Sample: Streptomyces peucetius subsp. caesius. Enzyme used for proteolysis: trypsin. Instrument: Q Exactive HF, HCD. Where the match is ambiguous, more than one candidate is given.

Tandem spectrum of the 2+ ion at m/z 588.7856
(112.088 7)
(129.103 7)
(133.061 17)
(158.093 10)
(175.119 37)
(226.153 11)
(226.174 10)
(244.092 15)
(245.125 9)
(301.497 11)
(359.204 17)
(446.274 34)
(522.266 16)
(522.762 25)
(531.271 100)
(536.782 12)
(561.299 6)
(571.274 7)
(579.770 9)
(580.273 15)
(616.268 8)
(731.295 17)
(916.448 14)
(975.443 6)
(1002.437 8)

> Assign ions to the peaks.
175.119: y1
446.274: y4
561.299: y5
359.204: y6^2
531.271: y9^2
244.092: b2
616.268: b5
731.295: b6
158.093: y1-NH3
245.125: y2-NH3
916.448: y8-NH3
522.266: y9-H2O^2
522.762: y9-NH3^2
580.273: precursor-NH3^2
112.088: imm(R-NH3)

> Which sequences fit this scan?
DQSERDLASR, 0.99